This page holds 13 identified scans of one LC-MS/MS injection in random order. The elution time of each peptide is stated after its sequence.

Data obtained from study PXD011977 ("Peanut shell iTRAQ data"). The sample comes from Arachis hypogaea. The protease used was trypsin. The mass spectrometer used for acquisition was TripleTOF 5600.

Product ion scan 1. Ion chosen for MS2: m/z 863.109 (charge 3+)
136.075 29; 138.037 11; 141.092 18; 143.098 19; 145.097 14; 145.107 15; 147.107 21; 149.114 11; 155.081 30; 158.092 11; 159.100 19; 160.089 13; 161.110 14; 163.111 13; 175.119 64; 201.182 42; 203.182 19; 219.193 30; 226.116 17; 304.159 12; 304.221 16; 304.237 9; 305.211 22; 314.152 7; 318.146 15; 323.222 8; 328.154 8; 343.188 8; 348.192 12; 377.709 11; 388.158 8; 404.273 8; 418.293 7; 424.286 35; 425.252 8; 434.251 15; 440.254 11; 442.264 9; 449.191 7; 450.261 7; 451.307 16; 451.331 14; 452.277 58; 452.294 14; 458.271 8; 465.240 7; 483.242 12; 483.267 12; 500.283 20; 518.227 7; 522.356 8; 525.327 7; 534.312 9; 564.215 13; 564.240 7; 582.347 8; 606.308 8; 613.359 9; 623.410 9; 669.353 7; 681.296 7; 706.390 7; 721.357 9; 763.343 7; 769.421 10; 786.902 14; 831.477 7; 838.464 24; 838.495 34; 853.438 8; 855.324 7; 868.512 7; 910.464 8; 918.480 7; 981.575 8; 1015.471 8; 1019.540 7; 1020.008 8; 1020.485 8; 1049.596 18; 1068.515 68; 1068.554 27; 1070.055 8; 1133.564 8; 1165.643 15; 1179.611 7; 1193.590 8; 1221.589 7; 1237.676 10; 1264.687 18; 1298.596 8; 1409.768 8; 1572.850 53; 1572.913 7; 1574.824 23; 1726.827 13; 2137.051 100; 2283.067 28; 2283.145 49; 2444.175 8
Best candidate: [iTRAQ8plex]-FPGYMDYQVGMRPQIPVER [99%]
Marked peaks:
* 175.119 = y1
* 304.159 = y2
* 500.283 = y4
* 613.359 = y5
* 838.464 = y7
* 1409.768 = y12
* 1572.850 = y13
* 1020.008 = y17++
* 1068.515 = y18++
* 452.277 = b1
* 769.421 = b4
* 1015.471 = b6
* 158.092 = y1-NH3
* 1264.687 = y11-NH3
* 1133.564 = b17-H2O++
* 424.286 = a1
* 318.146 = internal PGY
* 136.075 = immonium Y
* 305.211 = tag ion
Retention time: 31.9 min

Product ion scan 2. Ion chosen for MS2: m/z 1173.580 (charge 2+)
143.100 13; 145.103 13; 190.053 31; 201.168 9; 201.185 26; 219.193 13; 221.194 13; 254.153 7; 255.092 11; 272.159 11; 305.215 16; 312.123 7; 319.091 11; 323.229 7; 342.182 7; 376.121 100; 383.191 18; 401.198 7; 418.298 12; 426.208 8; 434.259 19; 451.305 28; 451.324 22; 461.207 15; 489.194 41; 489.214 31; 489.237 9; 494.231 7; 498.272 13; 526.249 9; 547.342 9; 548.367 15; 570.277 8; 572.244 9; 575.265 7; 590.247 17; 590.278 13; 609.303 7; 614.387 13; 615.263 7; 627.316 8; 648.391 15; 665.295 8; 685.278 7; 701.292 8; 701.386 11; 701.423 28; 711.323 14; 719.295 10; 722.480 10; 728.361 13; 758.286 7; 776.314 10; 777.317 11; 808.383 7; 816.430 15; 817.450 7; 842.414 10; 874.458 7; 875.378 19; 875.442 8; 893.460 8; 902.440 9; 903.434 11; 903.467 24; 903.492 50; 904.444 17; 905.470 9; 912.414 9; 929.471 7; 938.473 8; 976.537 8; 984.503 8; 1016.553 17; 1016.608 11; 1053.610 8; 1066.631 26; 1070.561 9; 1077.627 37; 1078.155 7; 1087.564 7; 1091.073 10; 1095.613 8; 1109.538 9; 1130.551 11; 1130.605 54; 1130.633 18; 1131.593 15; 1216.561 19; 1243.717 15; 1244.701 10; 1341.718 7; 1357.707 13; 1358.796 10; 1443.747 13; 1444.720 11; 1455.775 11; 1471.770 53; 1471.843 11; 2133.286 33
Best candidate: [Acetyl]-M[Oxidation]EGITEGVNNINISDSYK[iTRAQ8plex] [99%]
Marked peaks:
* 451.324 = y1
* 614.387 = y2
* 701.423 = y3
* 816.430 = y4
* 903.467 = y5
* 1016.553 = y6
* 1130.605 = y7
* 1357.707 = y9
* 1471.770 = y10
* 929.471 = y14++
* 190.053 = b1
* 319.091 = b2
* 376.121 = b3
* 489.194 = b4
* 590.247 = b5
* 719.295 = b6
* 776.314 = b7
* 875.378 = b8
* 1216.561 = b11
* 526.249 = b5-CH4SO
* 572.244 = b5-H2O
* 701.292 = b6-H2O
* 461.207 = a4
* 272.159 = internal GIT
* 305.215 = tag ion
Retention time: 29.0 min

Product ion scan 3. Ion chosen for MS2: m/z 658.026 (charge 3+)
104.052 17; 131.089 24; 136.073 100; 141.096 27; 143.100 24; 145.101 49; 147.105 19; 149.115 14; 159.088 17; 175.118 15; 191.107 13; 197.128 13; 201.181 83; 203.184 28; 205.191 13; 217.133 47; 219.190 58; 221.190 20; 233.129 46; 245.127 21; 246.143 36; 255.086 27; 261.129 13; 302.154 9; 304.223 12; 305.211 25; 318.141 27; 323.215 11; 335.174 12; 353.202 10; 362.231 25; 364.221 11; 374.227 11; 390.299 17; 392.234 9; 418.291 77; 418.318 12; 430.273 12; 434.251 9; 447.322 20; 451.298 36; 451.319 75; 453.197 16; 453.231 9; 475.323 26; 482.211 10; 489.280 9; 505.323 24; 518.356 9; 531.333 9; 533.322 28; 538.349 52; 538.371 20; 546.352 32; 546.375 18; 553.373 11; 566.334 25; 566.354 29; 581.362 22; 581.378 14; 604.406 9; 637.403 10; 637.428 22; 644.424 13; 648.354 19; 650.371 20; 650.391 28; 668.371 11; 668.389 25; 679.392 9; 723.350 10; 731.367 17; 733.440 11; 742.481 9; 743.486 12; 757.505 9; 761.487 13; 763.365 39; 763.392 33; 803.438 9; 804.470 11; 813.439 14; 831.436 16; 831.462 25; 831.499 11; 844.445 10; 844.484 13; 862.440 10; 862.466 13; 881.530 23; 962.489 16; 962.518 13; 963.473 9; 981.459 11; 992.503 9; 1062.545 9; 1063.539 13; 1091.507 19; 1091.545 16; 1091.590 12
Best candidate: [iTRAQ8plex]-LYSYMEPFVSK[iTRAQ8plex] [99%]
Marked peaks:
* 451.319 = y1
* 538.349 = y2
* 637.428 = y3
* 881.530 = y5
* 418.291 = b1
* 581.362 = b2
* 668.389 = b3
* 831.462 = b4
* 962.489 = b5
* 1091.545 = b6
* 650.391 = b3-H2O
* 813.439 = b4-H2O
* 390.299 = a1
* 553.373 = a2
* 1063.539 = a6
* 104.052 = immonium M
* 136.073 = immonium Y
* 305.211 = tag ion
Retention time: 45.0 min

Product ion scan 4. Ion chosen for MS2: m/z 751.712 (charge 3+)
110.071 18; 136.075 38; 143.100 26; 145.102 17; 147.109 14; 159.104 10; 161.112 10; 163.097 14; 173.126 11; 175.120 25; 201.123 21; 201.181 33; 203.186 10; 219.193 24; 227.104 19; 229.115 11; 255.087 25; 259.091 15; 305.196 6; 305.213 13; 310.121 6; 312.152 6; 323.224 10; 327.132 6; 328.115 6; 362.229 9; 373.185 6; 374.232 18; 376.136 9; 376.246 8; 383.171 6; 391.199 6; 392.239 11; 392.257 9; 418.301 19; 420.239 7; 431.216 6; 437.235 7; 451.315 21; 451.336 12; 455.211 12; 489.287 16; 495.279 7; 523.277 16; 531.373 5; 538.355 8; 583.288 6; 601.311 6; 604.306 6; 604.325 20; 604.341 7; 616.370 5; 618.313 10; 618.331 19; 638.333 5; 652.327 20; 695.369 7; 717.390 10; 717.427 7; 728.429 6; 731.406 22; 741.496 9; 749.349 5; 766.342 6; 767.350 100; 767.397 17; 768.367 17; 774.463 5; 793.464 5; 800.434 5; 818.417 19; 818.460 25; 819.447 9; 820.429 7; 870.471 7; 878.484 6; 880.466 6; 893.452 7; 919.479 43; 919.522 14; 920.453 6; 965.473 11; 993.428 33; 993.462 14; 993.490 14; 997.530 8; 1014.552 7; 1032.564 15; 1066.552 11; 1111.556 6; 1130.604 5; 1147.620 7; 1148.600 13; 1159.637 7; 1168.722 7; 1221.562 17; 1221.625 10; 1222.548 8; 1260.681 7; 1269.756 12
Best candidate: [iTRAQ8plex]-SMEDPEIDLTSLENTVR [99%]
Marked peaks:
* 175.120 = y1
* 489.287 = y4
* 618.313 = y5
* 731.406 = y6
* 919.479 = y8
* 1032.564 = y9
* 1260.681 = y11
* 695.369 = y12++
* 392.239 = b1
* 523.277 = b2
* 652.327 = b3
* 767.350 = b4
* 993.462 = b6
* 1221.562 = b8
* 800.434 = y7-H2O
* 1014.552 = y9-H2O
* 749.349 = b4-H2O
* 431.216 = internal TSLE
* 455.211 = internal DPEI
* 305.213 = tag ion
Retention time: 42.0 min

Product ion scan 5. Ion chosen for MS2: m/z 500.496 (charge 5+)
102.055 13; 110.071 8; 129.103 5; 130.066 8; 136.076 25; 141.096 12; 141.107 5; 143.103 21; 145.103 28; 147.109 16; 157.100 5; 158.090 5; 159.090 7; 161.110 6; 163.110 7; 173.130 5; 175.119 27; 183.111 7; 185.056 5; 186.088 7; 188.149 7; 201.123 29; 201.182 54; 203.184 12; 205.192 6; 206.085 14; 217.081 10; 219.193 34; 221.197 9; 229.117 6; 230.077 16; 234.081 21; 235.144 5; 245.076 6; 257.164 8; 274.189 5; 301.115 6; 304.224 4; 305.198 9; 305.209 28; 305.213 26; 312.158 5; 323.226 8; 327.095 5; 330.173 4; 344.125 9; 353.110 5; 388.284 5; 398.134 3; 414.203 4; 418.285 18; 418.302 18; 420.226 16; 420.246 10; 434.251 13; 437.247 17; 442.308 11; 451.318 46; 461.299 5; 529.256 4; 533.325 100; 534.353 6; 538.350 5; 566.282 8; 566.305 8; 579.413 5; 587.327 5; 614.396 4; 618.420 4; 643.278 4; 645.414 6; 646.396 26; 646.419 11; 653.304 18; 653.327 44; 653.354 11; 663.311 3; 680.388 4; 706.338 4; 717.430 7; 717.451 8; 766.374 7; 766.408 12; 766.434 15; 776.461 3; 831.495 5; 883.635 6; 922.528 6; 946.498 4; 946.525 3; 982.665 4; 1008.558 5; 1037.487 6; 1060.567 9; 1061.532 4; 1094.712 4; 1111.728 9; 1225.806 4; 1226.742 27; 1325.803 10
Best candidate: [iTRAQ8plex]-IDIANDNLVDEVK[iTRAQ8plex]K[iTRAQ8plex] [99%]
Marked peaks:
* 451.318 = y1
* 883.635 = y2
* 442.308 = y2++
* 1111.728 = y4
* 1226.742 = y5
* 1325.803 = y6
* 418.302 = b1
* 533.325 = b2
* 646.419 = b3
* 717.451 = b4
* 831.495 = b5
* 946.525 = b6
* 1060.567 = b7
* 1094.712 = y4-NH3
* 618.420 = a3
* 301.115 = internal AND
* 344.125 = internal NDN
* 414.203 = internal DIAN
* 102.055 = immonium E
* 305.213 = tag ion
Retention time: 24.3 min

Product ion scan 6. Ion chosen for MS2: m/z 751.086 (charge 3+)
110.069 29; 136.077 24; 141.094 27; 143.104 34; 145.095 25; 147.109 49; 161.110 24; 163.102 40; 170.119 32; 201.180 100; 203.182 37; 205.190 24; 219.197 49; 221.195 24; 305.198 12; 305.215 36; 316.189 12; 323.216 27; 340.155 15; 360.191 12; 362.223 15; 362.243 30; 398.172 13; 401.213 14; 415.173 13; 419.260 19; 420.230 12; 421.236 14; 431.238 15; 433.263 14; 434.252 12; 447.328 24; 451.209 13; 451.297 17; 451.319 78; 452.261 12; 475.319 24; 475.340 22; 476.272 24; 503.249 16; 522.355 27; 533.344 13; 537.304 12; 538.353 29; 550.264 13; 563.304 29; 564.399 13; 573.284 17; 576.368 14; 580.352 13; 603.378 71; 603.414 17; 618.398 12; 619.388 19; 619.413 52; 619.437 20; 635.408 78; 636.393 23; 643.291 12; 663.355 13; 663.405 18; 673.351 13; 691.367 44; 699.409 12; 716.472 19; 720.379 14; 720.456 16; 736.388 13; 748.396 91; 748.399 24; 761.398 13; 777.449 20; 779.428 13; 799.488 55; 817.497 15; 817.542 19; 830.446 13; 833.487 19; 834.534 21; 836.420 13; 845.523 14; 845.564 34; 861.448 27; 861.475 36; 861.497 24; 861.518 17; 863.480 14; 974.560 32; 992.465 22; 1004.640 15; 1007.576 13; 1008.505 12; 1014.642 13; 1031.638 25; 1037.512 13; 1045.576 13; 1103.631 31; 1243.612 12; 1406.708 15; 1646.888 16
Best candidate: [iTRAQ8plex]-GNSQGLLESSEPLPSK[iTRAQ8plex] [99%]
Marked peaks:
* 451.319 = y1
* 538.353 = y2
* 635.408 = y3
* 845.523 = y5
* 476.272 = b2
* 563.304 = b3
* 691.367 = b4
* 748.396 = b5
* 861.475 = b6
* 974.560 = b7
* 1406.708 = b11
* 673.351 = b4-H2O
* 305.215 = tag ion
Retention time: 17.3 min

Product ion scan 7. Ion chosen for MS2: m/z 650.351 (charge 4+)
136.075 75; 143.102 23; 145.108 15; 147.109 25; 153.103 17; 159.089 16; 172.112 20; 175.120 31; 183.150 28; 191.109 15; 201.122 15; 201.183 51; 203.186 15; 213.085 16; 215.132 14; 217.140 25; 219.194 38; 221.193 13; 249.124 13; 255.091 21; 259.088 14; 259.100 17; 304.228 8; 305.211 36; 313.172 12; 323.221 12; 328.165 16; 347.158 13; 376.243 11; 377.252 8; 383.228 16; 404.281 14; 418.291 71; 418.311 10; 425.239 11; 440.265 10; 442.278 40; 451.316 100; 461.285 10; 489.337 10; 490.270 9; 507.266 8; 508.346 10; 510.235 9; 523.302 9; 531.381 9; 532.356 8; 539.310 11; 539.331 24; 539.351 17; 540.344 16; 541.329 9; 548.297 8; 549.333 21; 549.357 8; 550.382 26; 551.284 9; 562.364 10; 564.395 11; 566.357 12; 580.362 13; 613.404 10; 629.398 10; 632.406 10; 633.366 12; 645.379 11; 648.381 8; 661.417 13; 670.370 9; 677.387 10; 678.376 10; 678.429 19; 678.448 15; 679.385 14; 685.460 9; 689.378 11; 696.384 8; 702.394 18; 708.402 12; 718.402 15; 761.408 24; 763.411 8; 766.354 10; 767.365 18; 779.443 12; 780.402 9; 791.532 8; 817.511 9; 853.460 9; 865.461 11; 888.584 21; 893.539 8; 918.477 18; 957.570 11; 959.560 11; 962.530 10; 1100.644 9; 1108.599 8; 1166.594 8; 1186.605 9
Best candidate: [iTRAQ8plex]-LMETLSEGGEEETPLQVK[iTRAQ8plex] [99%]
Marked peaks:
* 451.316 = y1
* 550.382 = y2
* 678.448 = y3
* 791.532 = y4
* 888.584 = y5
* 418.291 = b1
* 549.333 = b2
* 678.376 = b3
* 779.443 = b4
* 1108.599 = b7
* 661.417 = y3-NH3
* 1100.644 = y7-H2O
* 761.408 = b4-H2O
* 305.211 = tag ion
Retention time: 36.6 min

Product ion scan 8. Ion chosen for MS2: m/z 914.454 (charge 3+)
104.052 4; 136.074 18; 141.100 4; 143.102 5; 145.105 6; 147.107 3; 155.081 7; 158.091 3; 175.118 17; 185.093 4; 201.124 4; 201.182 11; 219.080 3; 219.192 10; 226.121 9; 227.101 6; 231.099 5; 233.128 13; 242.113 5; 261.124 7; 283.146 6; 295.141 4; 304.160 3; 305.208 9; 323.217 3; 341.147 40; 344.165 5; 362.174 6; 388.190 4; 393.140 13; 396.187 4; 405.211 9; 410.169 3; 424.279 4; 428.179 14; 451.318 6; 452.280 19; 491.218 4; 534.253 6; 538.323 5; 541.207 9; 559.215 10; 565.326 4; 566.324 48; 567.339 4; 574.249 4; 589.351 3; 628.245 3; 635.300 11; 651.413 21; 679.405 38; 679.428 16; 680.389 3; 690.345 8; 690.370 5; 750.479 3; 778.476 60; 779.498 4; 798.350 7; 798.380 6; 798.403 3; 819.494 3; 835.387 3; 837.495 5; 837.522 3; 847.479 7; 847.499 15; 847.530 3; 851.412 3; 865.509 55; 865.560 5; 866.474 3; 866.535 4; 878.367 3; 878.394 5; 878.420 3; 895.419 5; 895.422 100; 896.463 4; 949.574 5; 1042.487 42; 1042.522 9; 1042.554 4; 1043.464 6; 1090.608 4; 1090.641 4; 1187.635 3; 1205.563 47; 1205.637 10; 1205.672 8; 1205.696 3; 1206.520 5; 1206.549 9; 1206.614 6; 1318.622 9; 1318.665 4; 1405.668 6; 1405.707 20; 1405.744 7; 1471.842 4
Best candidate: [iTRAQ8plex]-FNIVSPGADMSIYFPYTETER [99%]
Marked peaks:
* 175.118 = y1
* 304.160 = y2
* 405.211 = y3
* 534.253 = y4
* 635.300 = y5
* 798.350 = y6
* 895.419 = y7
* 1042.487 = y8
* 1205.563 = y9
* 1318.622 = y10
* 1405.668 = y11
* 452.280 = b1
* 566.324 = b2
* 679.405 = b3
* 778.476 = b4
* 865.509 = b5
* 1090.608 = b8
* 1205.637 = b9
* 158.091 = y1-NH3
* 388.190 = y3-NH3
* 878.394 = y7-NH3
* 847.499 = b5-H2O
* 1187.635 = b9-H2O
* 1318.665 = b10-H2O
* 1405.707 = b11-H2O
* 424.279 = a1
* 538.323 = a2
* 651.413 = a3
* 750.479 = a4
* 155.081 = internal PG
* 185.093 = internal SP
* 201.124 = internal SI
* 219.080 = internal MS
* 226.121 = internal PGA
* 231.099 = internal TE
* 233.128 = internal PY-CO
* 242.113 = internal SPG
* 261.124 = internal PY
* 341.147 = internal PGAD
* 559.215 = internal PGADMS
* 104.052 = immonium M
* 136.074 = immonium Y
Retention time: 52.1 min

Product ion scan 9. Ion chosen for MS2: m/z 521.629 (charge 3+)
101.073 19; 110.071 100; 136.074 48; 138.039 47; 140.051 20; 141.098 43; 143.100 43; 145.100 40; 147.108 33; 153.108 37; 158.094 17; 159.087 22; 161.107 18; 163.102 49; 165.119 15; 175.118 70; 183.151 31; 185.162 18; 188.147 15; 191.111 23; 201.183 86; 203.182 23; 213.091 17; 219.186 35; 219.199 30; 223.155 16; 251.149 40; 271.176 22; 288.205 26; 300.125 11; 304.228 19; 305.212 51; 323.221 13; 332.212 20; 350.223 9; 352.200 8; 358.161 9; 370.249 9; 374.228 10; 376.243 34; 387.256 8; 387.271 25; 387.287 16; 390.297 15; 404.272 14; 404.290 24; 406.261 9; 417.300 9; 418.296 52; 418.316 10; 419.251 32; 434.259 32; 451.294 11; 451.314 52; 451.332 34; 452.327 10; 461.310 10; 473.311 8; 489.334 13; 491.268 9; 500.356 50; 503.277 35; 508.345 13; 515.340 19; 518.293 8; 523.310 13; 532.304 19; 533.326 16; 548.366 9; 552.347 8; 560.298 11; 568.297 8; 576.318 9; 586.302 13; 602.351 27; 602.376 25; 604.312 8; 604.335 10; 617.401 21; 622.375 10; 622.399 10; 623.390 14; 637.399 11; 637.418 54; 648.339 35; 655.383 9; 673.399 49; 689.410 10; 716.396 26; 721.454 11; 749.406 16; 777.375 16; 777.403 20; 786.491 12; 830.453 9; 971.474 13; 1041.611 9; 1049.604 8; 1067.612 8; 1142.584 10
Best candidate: [iTRAQ8plex]-IDDEIASQVIR [99%]
Marked peaks:
* 175.118 = y1
* 288.205 = y2
* 387.271 = y3
* 515.340 = y4
* 602.351 = y5
* 673.399 = y6
* 786.491 = y7
* 418.296 = b1
* 533.326 = b2
* 648.339 = b3
* 777.403 = b4
* 158.094 = y1-NH3
* 271.176 = y2-NH3
* 370.249 = y3-NH3
* 655.383 = y6-H2O
* 390.297 = a1
* 305.212 = tag ion
Retention time: 25.7 min

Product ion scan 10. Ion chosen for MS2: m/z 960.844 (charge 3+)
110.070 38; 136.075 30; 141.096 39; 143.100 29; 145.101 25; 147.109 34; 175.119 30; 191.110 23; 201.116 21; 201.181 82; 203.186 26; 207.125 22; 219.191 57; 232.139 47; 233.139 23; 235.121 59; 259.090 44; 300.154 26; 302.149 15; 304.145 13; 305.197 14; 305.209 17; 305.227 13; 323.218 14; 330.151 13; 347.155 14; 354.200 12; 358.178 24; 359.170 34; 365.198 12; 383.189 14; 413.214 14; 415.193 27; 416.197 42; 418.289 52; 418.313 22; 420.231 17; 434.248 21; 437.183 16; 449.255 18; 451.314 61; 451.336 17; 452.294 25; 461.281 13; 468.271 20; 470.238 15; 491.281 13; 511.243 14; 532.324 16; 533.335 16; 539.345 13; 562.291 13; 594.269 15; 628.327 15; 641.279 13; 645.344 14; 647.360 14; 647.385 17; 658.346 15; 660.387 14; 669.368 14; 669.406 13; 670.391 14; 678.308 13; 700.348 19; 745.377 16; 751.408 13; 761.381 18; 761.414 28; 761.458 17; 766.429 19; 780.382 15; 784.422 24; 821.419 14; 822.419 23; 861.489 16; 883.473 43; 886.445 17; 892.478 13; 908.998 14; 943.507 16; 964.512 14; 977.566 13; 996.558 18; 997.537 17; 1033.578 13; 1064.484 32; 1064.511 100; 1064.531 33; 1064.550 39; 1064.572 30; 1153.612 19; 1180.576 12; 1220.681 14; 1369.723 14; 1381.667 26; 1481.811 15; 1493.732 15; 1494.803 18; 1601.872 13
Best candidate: [iTRAQ8plex]-INDNTSDPHTLMQLLVDMSK[iTRAQ8plex] [99%]
Marked peaks:
* 451.314 = y1
* 784.422 = y4
* 883.473 = y5
* 996.558 = y6
* 1481.811 = y10
* 908.998 = y13++
* 418.289 = b1
* 647.360 = b3
* 761.414 = b4
* 1064.511 = b7
* 700.348 = b10++
* 822.419 = b12++
* 886.445 = b13++
* 1220.681 = y8-NH3
* 1381.667 = b10-H2O
* 110.070 = immonium H
* 305.209 = tag ion
Retention time: 54.0 min

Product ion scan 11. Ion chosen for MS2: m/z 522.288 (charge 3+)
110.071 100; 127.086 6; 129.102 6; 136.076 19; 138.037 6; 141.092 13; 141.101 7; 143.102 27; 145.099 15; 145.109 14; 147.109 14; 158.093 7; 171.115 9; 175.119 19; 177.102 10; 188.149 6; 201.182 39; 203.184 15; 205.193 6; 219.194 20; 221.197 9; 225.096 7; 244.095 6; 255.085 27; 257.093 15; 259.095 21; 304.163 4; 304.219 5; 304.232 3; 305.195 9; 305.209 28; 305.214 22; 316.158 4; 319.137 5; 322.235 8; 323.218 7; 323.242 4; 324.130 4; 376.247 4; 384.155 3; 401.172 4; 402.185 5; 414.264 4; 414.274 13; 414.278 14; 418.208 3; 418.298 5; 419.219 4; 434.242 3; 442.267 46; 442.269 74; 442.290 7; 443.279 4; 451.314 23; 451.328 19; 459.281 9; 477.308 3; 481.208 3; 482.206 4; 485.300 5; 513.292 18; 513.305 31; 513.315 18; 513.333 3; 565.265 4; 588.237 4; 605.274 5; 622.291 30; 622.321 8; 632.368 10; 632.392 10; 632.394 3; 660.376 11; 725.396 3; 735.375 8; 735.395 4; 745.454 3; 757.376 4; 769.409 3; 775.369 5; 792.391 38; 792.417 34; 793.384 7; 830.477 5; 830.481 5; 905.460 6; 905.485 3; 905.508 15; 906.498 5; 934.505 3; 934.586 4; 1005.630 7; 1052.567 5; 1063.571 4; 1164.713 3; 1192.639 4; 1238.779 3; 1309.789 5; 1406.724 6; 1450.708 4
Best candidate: [iTRAQ8plex]-HAFIGLGFNER [99%]
Marked peaks:
* 175.119 = y1
* 304.163 = y2
* 418.208 = y3
* 565.265 = y4
* 622.291 = y5
* 735.375 = y6
* 792.391 = y7
* 905.485 = y8
* 1052.567 = y9
* 442.269 = b1
* 513.305 = b2
* 660.376 = b3
* 830.481 = b5
* 158.093 = y1-NH3
* 401.172 = y3-NH3
* 605.274 = y5-NH3
* 775.369 = y7-NH3
* 414.278 = a1
* 632.392 = a3
* 319.137 = internal GFN
* 110.071 = immonium H
* 305.214 = tag ion
Retention time: 19.7 min

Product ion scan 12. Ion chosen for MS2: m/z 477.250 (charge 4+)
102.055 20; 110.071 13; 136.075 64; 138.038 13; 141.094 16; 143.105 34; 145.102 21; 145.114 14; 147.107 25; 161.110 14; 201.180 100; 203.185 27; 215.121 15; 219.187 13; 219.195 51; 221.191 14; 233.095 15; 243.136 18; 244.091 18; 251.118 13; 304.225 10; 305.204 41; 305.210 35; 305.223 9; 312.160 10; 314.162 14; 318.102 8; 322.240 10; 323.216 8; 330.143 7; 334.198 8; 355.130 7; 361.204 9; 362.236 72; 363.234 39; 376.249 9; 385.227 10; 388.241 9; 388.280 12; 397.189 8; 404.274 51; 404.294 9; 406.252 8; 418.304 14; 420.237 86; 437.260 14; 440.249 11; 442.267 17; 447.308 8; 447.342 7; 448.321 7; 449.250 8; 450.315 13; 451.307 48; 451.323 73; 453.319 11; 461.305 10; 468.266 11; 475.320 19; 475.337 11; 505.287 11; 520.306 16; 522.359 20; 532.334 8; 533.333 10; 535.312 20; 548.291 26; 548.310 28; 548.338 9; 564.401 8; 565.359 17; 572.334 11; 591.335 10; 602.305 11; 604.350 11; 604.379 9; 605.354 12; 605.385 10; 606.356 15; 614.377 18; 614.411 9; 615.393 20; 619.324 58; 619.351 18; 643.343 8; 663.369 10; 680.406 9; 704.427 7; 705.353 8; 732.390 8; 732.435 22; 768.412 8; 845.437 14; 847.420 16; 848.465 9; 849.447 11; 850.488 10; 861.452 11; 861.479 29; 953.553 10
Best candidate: [iTRAQ8plex]-DQALEMFSDNK[iTRAQ8plex] [98%]
Marked peaks:
* 451.323 = y1
* 565.359 = y2
* 420.237 = b1
* 548.291 = b2
* 619.324 = b3
* 861.452 = b5
* 548.338 = y2-NH3
* 663.369 = y3-NH3
* 602.305 = b3-NH3
* 520.306 = a2
* 591.335 = a3
* 102.055 = immonium E
* 305.210 = tag ion
Retention time: 25.4 min

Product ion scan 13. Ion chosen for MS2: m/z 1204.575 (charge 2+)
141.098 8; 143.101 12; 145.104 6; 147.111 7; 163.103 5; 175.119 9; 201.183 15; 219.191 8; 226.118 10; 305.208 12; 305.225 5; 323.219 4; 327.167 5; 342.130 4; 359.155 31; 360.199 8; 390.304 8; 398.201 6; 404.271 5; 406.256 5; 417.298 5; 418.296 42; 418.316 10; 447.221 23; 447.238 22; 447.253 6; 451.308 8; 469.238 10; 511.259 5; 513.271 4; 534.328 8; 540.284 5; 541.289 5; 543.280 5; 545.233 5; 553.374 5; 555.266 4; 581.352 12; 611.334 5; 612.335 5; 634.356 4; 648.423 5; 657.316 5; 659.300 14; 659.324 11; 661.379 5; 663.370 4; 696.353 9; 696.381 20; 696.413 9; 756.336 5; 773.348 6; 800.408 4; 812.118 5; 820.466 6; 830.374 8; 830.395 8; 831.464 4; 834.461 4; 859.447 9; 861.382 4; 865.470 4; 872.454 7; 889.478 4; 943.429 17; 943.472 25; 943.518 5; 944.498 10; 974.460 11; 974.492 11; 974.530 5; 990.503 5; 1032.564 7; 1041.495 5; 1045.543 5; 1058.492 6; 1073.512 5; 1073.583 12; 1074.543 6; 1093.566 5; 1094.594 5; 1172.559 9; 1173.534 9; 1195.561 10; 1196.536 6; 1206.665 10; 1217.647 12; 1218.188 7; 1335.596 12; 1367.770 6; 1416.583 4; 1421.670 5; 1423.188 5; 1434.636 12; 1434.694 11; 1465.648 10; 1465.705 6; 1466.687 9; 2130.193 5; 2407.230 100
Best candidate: [iTRAQ8plex]-IYDYDVYNDLGNPDSNAR [99%]
Marked peaks:
* 175.119 = y1
* 360.199 = y3
* 447.238 = y4
* 659.300 = y6
* 773.348 = y7
* 830.374 = y8
* 943.472 = y9
* 1058.492 = y10
* 1335.596 = y12
* 1434.636 = y13
* 418.296 = b1
* 581.352 = b2
* 696.381 = b3
* 859.447 = b4
* 974.492 = b5
* 1465.705 = b9
* 545.233 = y5-NH3
* 756.336 = y7-NH3
* 390.304 = a1
* 553.374 = a2
* 1195.561 = precursor-H2O++
Retention time: 30.7 min